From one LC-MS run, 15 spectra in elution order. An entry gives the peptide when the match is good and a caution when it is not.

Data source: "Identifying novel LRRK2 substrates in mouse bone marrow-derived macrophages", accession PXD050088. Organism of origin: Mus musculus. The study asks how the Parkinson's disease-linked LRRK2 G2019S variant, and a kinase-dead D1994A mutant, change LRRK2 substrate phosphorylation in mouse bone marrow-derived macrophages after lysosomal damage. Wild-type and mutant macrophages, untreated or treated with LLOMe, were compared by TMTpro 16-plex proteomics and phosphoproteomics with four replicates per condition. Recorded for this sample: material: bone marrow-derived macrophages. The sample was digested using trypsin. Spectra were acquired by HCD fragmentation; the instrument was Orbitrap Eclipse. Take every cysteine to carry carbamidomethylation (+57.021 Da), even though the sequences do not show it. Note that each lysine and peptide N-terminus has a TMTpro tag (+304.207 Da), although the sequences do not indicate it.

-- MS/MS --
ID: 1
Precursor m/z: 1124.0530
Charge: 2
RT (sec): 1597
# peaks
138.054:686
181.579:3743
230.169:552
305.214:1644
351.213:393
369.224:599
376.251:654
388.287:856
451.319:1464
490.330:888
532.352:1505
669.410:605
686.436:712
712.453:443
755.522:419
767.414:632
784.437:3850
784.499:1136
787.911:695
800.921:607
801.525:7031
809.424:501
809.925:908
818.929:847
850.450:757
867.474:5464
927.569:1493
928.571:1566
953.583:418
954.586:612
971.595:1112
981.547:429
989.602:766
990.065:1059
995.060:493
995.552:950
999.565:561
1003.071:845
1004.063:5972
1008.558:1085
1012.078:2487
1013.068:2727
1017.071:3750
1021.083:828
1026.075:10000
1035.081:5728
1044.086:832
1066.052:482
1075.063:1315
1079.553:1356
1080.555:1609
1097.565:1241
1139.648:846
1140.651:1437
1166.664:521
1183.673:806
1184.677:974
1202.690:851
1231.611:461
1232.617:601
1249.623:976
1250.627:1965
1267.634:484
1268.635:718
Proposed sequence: ARHDT[Phospho]PDTS[Phospho]PPRK with an M+1 precursor - moderate, 80%; else ARHDT[Phospho]PDT[Phospho]SPPRK with an M+1 precursor - very weak, 5%; else something else - very weak, 15%
Neutral mass: 2246.091 Da (M+1 peak)
Peak annotations (first sequence): {"intact tag": 305.214, "PPR internal": 351.213, "b1": 376.251, "y1": 451.319, "b2": 532.352, "b3": 669.410, "b4-NH3": 767.414, "b4": 784.437, "y4-NH3": 784.499, "y4": 801.525, "b5-H3PO4": 867.474, "y6-H3PO4": 971.595, "b7-H3PO4": 1079.553, "b7-H3PO4 iso1": 1080.555, "y8-H3PO4": 1183.673, "y8-H3PO4 iso1": 1184.677}

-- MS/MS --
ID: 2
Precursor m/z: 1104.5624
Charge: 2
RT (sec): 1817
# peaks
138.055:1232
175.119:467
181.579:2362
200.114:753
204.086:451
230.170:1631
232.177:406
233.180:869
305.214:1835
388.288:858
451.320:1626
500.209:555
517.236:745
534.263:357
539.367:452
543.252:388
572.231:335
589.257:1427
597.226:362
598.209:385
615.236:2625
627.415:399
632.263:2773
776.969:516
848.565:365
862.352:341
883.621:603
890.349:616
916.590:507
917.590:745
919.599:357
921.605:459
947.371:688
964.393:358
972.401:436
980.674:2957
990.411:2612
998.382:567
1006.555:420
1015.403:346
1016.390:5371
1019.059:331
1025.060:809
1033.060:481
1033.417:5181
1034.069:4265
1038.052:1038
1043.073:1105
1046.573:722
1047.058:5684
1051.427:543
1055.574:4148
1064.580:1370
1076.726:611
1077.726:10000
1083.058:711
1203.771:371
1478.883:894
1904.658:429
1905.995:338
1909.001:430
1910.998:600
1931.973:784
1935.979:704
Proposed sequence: S[Phospho]SSSSSGSGSEKK with an M+1 precursor - very weak, 15%; else SSS[Phospho]SSSGSGSEKK with an M+1 precursor - very weak, 10%; else SS[Phospho]SSSSGSGSEKK with an M+1 precursor - very weak, 10%; else something else - moderate, 65%
Neutral mass: 2207.110 Da (M+1 peak)
Peak annotations (first sequence): {"intact tag": 305.214, "y1": 451.320, "y2": 883.621, "b7": 964.393, "b8-H2O": 1033.417, "b8": 1051.427}

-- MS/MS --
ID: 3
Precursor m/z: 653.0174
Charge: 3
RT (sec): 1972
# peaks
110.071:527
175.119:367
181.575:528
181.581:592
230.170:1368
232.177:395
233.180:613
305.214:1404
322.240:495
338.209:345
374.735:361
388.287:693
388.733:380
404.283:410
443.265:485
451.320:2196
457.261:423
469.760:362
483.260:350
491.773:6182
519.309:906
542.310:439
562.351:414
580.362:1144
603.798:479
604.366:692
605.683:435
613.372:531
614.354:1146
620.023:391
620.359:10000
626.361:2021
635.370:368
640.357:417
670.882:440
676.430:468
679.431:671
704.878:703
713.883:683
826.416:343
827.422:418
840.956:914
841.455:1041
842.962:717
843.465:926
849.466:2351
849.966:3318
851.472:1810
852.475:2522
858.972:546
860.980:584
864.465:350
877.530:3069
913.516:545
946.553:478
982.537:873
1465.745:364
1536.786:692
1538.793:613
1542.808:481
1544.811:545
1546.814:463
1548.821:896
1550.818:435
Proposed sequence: VDRTHS[Phospho]PTVEK - very strong, 99%
Modified residues: phosphorylation on S6
Calculated mass: 1956.0327 Da
Neutral mass: 1956.030 Da
Peak annotations: {"H immonium": 110.071, "intact tag": 305.214, "b3++": 338.209, "b4++": 388.733, "b1": 404.283, "y1": 451.320, "b5++": 457.261, "b6-H3PO4++": 491.773, "b2": 519.309, "y7-H3PO4++": 542.310, "y2-H2O": 562.351, "y2": 580.362, "precursor-H3PO4+++": 620.359, "b9-H3PO4++": 640.357, "y9-H3PO4++": 670.882, "y3": 679.431, "b10-H3PO4++": 704.878, "y5": 877.530, "b5": 913.516, "y6-H3PO4": 946.553, "b6-H3PO4": 982.537}

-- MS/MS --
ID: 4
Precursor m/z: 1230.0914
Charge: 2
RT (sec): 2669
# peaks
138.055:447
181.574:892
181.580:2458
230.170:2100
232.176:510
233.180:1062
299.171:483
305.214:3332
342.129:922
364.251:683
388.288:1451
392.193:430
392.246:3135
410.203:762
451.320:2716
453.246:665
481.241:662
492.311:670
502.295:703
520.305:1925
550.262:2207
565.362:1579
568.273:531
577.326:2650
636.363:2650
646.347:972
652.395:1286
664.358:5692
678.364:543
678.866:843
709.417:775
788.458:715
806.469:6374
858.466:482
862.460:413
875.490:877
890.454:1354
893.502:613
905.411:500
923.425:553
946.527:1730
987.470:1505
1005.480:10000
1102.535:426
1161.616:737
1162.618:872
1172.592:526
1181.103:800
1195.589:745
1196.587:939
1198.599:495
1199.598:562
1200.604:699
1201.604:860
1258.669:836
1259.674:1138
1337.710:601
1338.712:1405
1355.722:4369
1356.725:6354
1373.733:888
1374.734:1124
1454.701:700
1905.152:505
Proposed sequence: SQGSPEDPPSQAS[Phospho]PGSNK with an M+1 precursor - strong, 95%; else SQGSPEDPPS[Phospho]QASPGSNK with an M+1 precursor - very weak, 5%
Modified residues: phosphorylation on S13
Calculated mass: 2457.1670 Da
Neutral mass: 2458.168 Da (M+1 peak)
Peak annotations (first sequence): {"intact tag": 305.214, "PED internal": 342.129, "a1": 364.251, "b1": 392.246, "PPSQ internal": 410.203, "y1": 451.320, "PPSQA internal": 481.241, "a2": 492.311, "b2-H2O": 502.295, "b2": 520.305, "y2": 565.362, "b3": 577.326, "a4": 636.363, "b4-H2O": 646.347, "y3": 652.395, "b4": 664.358, "y11-H3PO4++": 678.364, "y11-H3PO4++ iso1": 678.866, "y4": 709.417, "y5-H2O": 788.458, "y5": 806.469, "a6": 862.460, "y6-H3PO4": 875.490, "b6": 890.454, "y7-H3PO4": 946.527, "b7-H2O": 987.470, "b7": 1005.480, "b8": 1102.535, "y9-H3PO4": 1161.616, "y9-H3PO4 iso1": 1162.618, "y10-H3PO4": 1258.669, "y10-H3PO4 iso1": 1259.674, "y11-H3PO4": 1355.722, "y11-H3PO4 iso1": 1356.725}

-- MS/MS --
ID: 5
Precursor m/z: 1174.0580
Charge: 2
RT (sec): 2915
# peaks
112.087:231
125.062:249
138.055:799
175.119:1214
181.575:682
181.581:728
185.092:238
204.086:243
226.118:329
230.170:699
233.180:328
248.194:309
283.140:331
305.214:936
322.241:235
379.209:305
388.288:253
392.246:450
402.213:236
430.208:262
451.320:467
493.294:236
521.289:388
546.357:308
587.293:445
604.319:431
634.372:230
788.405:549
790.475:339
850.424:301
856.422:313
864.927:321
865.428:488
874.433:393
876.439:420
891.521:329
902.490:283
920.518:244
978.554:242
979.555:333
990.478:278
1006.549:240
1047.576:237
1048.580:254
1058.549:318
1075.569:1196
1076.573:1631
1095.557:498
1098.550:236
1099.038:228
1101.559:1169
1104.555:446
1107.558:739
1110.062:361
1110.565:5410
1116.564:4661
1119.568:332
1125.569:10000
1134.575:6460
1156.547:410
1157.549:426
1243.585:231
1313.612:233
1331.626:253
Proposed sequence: SEIRESSPSNS[Phospho]PSPQGFR with an M+1 precursor - weak, 55%; else SEIRESS[Phospho]PSNSPSPQGFR with an M+1 precursor - very weak, 20%; else SEIRESSPS[Phospho]NSPSPQGFR with an M+1 precursor - very weak, 15%
Neutral mass: 2346.101 Da (M+1 peak)
Peak annotations (first sequence): {"R-NH3 immonium": 112.087, "y1": 175.119, "intact tag": 305.214, "y3": 379.209, "b1": 392.246, "a2": 493.294, "b2": 521.289, "y5-NH3": 587.293, "y5": 604.319, "b3": 634.372, "y7": 788.405, "b4": 790.475, "b5-NH3": 902.490, "a6": 978.554, "a6 iso1": 979.555, "b6": 1006.549, "b7-H2O": 1075.569, "b7-H2O iso1": 1076.573}

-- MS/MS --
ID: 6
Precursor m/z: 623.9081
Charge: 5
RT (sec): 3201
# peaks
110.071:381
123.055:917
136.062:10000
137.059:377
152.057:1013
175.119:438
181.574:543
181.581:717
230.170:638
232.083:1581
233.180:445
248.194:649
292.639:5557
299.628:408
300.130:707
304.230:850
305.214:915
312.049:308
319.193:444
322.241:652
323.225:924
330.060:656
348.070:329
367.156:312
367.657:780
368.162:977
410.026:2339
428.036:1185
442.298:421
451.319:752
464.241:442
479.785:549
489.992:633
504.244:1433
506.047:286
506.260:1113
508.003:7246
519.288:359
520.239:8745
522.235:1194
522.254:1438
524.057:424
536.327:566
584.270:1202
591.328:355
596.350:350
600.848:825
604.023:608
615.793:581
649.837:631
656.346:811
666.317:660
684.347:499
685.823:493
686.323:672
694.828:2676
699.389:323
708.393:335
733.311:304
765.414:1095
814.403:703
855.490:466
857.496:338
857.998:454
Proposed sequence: IS[Phospho]ERVSLESQNVGTSTDRDHSGISR with an M+1 precursor - weak, 55%; else ISERVS[Phospho]LESQNVGTSTDRDHSGISR with an M+1 precursor - weak, 40%
Neutral mass: 3114.504 Da (M+1 peak)
Peak annotations (first sequence): {"H immonium": 110.071, "y1": 175.119, "intact tag": 305.214, "y8++": 464.241, "b6-H3PO4++": 479.785, "y5": 519.288, "b7-H3PO4++": 536.327, "b8-H3PO4++": 600.848, "y11++": 615.793, "b8++": 649.837, "y6": 656.346, "y12++": 666.317, "b9-H2O++": 684.347, "y13-H2O++": 685.823, "y13-H2O++ iso1": 686.323, "y13++": 694.828, "b10-H3PO4++": 708.393, "b11-H3PO4++": 765.414, "b11++": 814.403}

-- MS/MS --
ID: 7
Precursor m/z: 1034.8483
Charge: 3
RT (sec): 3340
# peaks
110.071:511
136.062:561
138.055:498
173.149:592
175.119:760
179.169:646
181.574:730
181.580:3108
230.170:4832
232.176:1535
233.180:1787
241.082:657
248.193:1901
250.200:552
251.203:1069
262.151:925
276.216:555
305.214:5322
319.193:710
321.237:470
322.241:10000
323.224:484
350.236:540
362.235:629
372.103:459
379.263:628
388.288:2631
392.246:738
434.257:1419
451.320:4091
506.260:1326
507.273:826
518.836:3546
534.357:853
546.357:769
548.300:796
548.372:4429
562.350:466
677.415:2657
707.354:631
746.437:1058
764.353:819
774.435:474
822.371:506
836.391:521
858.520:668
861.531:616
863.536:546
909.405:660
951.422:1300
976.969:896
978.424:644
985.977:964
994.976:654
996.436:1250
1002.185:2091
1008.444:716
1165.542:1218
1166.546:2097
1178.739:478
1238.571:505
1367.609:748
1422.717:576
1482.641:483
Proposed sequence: ENCNSSIEENSGTVKS[Phospho]PEK with an M+1 precursor - strong, 95%
Modified residues: phosphorylation on S16
Calculated mass: 3100.5206 Da
Neutral mass: 3101.523 Da (M+1 peak)
Peak annotations: {"intact tag": 305.214, "b1": 434.257, "y1": 451.320, "b2": 548.300, "y2-H2O": 562.350, "y3": 677.415, "y4-H3PO4": 746.437, "b4": 822.371, "b5": 909.405, "b6-H2O": 978.424, "b6": 996.436, "y5-H3PO4": 1178.739, "b8": 1238.571, "b9": 1367.609}

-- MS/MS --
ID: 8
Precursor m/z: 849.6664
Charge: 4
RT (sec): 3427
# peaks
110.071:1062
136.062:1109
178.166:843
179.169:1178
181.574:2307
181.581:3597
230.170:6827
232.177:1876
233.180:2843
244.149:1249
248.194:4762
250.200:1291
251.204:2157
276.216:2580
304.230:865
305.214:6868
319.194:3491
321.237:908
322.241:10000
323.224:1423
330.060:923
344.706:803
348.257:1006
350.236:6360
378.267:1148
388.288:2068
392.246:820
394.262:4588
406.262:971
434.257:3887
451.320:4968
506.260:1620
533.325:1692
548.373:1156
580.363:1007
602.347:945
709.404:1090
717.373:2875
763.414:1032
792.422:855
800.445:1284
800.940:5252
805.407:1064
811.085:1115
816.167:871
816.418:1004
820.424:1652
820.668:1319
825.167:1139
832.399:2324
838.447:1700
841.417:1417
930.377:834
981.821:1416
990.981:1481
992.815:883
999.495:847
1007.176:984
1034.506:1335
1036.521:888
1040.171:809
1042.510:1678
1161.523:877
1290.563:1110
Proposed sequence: none found
Neutral mass: 3394.636 Da

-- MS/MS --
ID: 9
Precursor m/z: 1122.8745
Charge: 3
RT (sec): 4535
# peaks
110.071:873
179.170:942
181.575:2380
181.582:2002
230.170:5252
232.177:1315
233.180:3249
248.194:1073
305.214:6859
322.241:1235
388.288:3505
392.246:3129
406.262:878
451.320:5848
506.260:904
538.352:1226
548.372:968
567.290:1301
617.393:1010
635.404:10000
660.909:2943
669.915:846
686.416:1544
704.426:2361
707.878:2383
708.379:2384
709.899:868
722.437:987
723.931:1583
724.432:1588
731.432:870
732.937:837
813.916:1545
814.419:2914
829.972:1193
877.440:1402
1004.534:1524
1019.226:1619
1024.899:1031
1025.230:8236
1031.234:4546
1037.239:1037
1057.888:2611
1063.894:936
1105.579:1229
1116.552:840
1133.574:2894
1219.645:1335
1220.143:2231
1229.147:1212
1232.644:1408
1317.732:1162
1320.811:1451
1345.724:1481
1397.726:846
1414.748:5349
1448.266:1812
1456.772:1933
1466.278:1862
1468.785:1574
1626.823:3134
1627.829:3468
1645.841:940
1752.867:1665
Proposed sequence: unassigned
Neutral mass: 3365.602 Da

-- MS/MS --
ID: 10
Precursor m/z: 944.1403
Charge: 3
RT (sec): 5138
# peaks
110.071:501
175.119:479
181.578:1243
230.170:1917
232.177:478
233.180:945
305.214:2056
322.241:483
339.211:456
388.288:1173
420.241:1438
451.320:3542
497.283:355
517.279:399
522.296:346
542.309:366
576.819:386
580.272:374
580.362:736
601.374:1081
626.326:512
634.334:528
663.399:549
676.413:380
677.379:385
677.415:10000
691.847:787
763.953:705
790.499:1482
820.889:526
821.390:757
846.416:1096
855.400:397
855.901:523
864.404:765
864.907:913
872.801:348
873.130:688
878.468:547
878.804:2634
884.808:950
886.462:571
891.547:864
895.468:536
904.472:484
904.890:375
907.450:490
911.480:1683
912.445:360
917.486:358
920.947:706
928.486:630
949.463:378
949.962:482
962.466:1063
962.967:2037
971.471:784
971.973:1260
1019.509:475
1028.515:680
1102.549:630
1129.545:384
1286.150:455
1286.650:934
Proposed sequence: DCAKS[Phospho]DDEESLTLPEK with an M+1 precursor - very strong, 99%
Modified residues: phosphorylation on S5
Calculated mass: 2828.3973 Da
Neutral mass: 2829.399 Da (M+1 peak)
Peak annotations: {"intact tag": 305.214, "y3++": 339.211, "b1": 420.241, "y1": 451.320, "b4++": 542.309, "b5-H3PO4++": 576.819, "b2": 580.272, "y2": 580.362, "b6-H3PO4++": 634.334, "y3": 677.415, "b7-H3PO4++": 691.847, "y4": 790.499, "b9-H3PO4++": 820.889, "b9-H3PO4++ iso1": 821.390, "b10-H3PO4++": 864.404, "y12-H2O++": 864.907, "y5": 891.547, "b11-H3PO4++": 920.947, "b12-H3PO4++": 971.471, "b12-H3PO4++ iso1": 971.973}

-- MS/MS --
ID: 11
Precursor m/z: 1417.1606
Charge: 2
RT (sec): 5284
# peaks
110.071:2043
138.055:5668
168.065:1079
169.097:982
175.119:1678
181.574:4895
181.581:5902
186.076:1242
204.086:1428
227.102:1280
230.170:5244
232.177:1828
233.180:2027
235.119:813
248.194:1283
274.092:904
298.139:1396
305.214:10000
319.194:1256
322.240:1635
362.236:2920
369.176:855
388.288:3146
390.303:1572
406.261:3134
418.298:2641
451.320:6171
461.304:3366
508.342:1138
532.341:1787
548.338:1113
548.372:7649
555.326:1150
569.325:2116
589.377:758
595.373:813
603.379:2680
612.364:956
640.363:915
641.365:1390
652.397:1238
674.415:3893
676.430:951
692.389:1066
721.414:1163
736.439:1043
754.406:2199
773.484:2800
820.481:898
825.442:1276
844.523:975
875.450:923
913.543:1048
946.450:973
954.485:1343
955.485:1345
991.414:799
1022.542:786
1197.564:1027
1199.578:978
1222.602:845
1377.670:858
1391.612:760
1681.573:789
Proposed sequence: TYANAEQDLASEDDSVS[Phospho]GSGK with an M+1 precursor - strong, 95%
Modified residues: phosphorylation on S17
Calculated mass: 2831.2995 Da
Neutral mass: 2832.307 Da (M+1 peak)
Peak annotations: {"intact tag": 305.214, "b1": 406.261, "y1": 451.320, "y2": 508.342, "b2": 569.325, "y3": 595.373, "a3": 612.364, "b3": 640.363, "b3 iso1": 641.365, "y4": 652.397, "y5-H3PO4": 721.414, "b4": 754.406, "y6-H3PO4": 820.481, "b5": 825.442, "b6": 954.485, "b6 iso1": 955.485, "y8-H3PO4": 1022.542, "b8": 1197.564}

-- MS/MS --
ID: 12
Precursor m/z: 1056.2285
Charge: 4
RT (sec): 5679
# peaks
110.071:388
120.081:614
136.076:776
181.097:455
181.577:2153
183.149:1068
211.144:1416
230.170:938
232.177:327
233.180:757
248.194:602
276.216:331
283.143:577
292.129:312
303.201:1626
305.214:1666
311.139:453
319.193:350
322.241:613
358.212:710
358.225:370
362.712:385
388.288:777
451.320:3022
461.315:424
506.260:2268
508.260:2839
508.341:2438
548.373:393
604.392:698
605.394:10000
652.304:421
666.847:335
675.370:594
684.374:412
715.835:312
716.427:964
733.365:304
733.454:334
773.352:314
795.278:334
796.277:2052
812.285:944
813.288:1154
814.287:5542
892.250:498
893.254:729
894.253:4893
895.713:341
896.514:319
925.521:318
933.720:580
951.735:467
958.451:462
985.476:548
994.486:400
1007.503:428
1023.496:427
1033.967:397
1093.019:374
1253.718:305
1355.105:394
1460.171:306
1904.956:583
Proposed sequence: RHGS[Phospho]SRS[Phospho]VVDM[Oxidation]DLEDTDDGDDNAPLFYQPGK with an M+1 precursor - weak, 40%; else RHGS[Phospho]S[Phospho]RSVVDM[Oxidation]DLEDTDDGDDNAPLFYQPGK with an M+1 precursor - very weak, 30%; else RHGSS[Phospho]RS[Phospho]VVDM[Oxidation]DLEDTDDGDDNAPLFYQPGK with an M+1 precursor - very weak, 5%; else something else - very weak, 25%
Neutral mass: 4220.885 Da (M+1 peak)
Peak annotations (first sequence): {"H immonium": 110.071, "F immonium": 120.081, "Y immonium": 136.076, "y3++": 303.201, "intact tag": 305.214, "b3-H2O++": 319.193, "PLF internal": 358.212, "b4-H3PO4++": 362.712, "y1": 451.320, "b1": 461.315, "y2": 508.341, "y3": 605.394, "b9-H3PO4++": 666.847, "b9++": 715.835, "y4-NH3": 716.427, "y4": 733.454, "b10++": 773.352, "y5": 896.514, "b15-H3PO4++": 1033.967, "y8": 1253.718}

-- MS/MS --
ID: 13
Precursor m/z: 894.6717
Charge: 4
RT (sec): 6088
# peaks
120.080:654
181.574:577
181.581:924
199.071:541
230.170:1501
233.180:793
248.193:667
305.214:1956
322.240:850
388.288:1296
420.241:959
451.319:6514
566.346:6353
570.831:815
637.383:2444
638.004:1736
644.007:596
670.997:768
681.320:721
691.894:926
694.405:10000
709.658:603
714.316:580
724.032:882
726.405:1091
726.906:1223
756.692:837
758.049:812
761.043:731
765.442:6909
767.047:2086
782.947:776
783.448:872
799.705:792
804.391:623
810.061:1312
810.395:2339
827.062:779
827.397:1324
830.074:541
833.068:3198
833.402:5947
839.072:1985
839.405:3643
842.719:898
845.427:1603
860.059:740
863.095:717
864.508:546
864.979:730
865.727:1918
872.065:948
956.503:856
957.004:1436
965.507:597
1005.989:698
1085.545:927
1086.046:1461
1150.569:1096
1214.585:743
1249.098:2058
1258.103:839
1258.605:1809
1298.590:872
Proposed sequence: DRHSALRLES[Phospho]LYSDEEEES[Phospho]VAGADK with an M+1 precursor - moderate, 80%; else DRHSALRLES[Phospho]LYS[Phospho]DEEEESVAGADK with an M+1 precursor - very weak, 10%
Neutral mass: 3574.658 Da (M+1 peak)
Peak annotations (first sequence): {"intact tag": 305.214, "b1": 420.241, "y1": 451.319, "y2": 566.346, "b7++": 570.831, "y3": 637.383, "b9++": 691.894, "y4": 694.405, "b10-H3PO4++": 726.405, "b10-H3PO4++ iso1": 726.906, "y5": 765.442, "b11-H3PO4++": 782.947, "b11-H3PO4++ iso1": 783.448, "y6": 864.508, "b14-H3PO4++": 965.507, "b14-NH3++": 1005.989}

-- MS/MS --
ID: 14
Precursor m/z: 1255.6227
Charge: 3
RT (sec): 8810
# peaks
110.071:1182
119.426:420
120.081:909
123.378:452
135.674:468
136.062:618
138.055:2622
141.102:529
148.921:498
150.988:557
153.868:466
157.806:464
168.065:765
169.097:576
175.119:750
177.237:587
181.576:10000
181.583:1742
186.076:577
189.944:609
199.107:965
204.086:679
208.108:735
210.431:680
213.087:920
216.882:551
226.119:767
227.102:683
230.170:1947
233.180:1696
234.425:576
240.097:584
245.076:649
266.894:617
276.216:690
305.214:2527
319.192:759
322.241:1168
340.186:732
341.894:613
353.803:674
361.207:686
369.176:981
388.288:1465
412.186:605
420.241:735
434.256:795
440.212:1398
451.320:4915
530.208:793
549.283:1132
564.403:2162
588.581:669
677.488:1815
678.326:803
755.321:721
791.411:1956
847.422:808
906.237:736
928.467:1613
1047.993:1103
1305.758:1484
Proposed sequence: EDELHPELES[Phospho]LDGDLDPGLPSTEDVILK with an M+1 precursor - strong, 90%
Modified residues: phosphorylation on S10
Calculated mass: 3762.8626 Da
Neutral mass: 3763.846 Da (M+1 peak)
Peak annotations: {"H immonium": 110.071, "intact tag": 305.214, "PEL internal": 340.186, "b1": 434.256, "y1": 451.320, "PSTED internal": 530.208, "b2": 549.283, "y2": 564.403, "y3": 677.488, "b3": 678.326, "b4": 791.411, "b12-H3PO4++": 847.422, "b5": 928.467, "y9": 1305.758}

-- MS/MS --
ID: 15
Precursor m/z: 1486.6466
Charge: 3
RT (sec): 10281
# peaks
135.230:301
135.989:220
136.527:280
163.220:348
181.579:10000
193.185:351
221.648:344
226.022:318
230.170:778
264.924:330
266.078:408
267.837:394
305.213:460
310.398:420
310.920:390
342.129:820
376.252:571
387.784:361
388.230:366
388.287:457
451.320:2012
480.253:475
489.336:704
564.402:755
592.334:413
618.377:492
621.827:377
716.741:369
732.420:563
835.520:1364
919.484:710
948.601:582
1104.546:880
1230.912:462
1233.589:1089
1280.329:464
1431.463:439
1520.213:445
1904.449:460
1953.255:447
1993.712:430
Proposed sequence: ALENGEADEPS[Phospho]FS[Phospho]DPEDFVDDVS[Phospho]EEELLGDVLK - moderate, 70%; else something else - very weak, 30%
Neutral mass: 4456.918 Da
Peak annotations: {"intact tag": 305.213, "DEP internal": 342.129, "b1": 376.252, "y1": 451.320, "b2": 489.336, "y2": 564.402, "b3": 618.377, "b4": 732.420, "y5": 835.520, "y6": 948.601, "b8": 1104.546, "b9": 1233.589}